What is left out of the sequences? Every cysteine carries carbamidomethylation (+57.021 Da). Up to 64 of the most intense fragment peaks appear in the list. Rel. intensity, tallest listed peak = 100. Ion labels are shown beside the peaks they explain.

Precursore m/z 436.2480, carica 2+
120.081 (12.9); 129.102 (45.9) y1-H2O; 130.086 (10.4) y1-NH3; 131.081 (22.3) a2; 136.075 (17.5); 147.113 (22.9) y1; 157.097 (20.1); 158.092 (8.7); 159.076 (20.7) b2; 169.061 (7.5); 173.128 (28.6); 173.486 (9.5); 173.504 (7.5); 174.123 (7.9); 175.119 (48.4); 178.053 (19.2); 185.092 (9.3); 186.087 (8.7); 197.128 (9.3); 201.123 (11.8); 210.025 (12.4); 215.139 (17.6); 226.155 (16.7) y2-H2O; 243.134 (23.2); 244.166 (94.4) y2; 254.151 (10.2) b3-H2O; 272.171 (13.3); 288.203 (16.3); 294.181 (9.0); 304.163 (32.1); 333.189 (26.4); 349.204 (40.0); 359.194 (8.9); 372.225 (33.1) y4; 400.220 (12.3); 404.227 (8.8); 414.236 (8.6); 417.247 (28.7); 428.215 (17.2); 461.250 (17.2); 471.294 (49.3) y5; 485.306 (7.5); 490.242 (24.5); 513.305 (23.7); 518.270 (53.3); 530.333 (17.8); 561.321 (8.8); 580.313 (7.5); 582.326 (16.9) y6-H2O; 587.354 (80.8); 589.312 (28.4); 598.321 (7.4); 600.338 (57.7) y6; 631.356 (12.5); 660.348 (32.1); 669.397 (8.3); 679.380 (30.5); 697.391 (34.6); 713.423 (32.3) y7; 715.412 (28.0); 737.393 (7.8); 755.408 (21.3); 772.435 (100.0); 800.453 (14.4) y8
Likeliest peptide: ASLEVGAPK
Conf.: secure
Competing matches: none close
Molecular formula: C38H66N10O13
Theoretical neutral mass: 870.4811 Da
Intensity explained: 30%
Bond coverage: 7 of 8
Organism: Mus musculus
Peptide ends: one end was not made by the enzyme
Order not fixed by the main ion series: G6-A7

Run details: Organism: Mus musculus. Proteins were cut into peptides with trypsin. Note that the data were acquired on Orbitrap Fusion Lumos with HCD fragmentation.